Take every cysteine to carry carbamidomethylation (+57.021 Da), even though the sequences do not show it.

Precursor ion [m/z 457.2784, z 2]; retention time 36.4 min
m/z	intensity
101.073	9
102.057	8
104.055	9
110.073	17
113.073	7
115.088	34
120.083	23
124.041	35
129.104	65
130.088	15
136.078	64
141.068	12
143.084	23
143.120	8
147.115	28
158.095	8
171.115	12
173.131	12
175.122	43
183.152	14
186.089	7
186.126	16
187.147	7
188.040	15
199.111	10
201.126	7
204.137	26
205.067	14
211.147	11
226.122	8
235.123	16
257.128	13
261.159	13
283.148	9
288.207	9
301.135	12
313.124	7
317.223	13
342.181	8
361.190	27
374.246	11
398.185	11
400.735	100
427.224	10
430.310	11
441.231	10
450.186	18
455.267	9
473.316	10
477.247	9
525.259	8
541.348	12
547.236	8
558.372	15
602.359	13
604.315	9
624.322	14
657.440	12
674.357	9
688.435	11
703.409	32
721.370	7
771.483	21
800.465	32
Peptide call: IPTEVLNK
How sure: secure
Alternative assignments: none found
Theoretical neutral mass: 912.5280 Da
Backbone bonds with an ion: 7 of 7
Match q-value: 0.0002
Observed mass: 912.542 Da
Peak annotations: y1 +K = 147.115, y2 +N = 261.159, y3 +L = 374.246, y4 +V = 473.316, y5 +E = 602.359, y6 +T = 703.409, y7 +P = 800.465, y7(2+) = 400.735, b2 +IP = 211.147, y1-H2O = 129.104, y1-NH3 = 130.088, a2 = 183.152, int. PTEV = 427.224, imm. E = 102.057

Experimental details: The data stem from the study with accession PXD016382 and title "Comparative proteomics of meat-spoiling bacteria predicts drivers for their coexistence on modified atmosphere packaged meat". Sample details: material: bacterial cells; medium: meat simulation medium; time: exponential growth phase. Proteolysis: trypsin. Acquired on Q Exactive HF-X with HCD.